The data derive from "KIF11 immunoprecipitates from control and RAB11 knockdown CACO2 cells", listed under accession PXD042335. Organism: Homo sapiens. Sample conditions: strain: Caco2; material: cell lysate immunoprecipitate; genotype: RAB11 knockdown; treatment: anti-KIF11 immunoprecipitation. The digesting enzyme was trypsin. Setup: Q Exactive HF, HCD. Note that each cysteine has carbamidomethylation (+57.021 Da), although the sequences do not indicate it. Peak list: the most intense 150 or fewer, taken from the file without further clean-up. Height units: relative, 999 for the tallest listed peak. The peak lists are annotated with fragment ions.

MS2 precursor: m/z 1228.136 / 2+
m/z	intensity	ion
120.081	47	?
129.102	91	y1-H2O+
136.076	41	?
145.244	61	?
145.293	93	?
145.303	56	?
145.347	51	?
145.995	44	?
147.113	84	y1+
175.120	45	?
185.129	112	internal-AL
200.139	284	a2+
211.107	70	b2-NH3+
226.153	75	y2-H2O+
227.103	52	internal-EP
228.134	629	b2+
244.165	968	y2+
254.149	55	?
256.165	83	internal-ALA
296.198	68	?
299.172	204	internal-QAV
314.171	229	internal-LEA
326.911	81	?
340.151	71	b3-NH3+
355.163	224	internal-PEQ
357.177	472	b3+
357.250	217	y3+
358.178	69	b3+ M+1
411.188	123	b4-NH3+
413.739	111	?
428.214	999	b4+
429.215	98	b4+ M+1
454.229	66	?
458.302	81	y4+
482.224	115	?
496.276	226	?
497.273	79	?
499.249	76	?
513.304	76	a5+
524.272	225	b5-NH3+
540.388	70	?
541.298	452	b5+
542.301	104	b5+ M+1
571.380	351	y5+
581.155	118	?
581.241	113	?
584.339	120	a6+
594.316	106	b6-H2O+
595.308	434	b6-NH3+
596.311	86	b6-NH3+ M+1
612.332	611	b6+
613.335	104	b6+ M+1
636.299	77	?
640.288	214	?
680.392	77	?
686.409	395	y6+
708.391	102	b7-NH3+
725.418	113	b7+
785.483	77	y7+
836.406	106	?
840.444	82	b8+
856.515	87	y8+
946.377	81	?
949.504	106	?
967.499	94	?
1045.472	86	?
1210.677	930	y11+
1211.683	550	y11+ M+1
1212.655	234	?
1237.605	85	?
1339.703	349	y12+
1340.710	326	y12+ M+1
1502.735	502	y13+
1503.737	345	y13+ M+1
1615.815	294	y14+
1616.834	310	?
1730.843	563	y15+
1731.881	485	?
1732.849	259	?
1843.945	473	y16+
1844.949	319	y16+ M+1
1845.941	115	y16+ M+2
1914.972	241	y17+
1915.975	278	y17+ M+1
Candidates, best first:
- NLEALALDLM(diox)EPEQAVDLTLPK: 90%
Elemental formula: C107H179N25O38S | Matched intensity: 79% | Protein: X-ray repair cross-complementing protein 6 (XRCC6, P12956) | Location: 489-510 | Species: Homo sapiens | Neutral mass: 2454.257 Da